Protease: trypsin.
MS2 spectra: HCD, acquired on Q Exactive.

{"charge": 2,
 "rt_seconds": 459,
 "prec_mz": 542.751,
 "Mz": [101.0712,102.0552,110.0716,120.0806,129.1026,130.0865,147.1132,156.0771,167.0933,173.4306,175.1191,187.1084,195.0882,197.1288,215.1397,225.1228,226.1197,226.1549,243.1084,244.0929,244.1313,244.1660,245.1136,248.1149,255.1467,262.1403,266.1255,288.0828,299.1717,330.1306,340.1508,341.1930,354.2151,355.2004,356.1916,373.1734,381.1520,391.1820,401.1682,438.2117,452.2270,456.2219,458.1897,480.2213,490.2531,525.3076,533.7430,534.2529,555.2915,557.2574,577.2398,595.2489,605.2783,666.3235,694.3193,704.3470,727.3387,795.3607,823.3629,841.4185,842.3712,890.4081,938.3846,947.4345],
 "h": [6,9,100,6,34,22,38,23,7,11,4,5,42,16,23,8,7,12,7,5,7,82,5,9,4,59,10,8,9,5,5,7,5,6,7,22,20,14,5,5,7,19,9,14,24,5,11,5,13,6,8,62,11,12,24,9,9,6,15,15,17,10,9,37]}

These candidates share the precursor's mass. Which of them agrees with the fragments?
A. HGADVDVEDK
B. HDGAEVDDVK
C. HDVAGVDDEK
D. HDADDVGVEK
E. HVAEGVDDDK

HGADVDVEDK, listed as A.

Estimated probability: 0.99
Interpreted peaks:
imm H	110.0716
b6	595.2489
y2	262.1403
b2	195.0882
y1	147.1132
y9	947.4345
y1-H2O	129.1026
b7	694.3193
y4	490.2531
y1-NH3	130.0865
y3-H2O	373.1734
b4	381.1520
b8	823.3629
b5	480.2213
y3	391.1820
a7	666.3235
parent-H2O++	533.7430
y5	605.2783
y8	890.4081
b3	266.1255
b9	938.3846
y6	704.3470
imm E	102.0552
b3-H2O	248.1149
b6-H2O	577.2398
a2	167.0933
a5	452.2270
y2-H2O	244.1313
a8	795.3607
internal GAD	244.0929
internal DVD	330.1306
internal ADVD	401.1682
y2-NH3	245.1136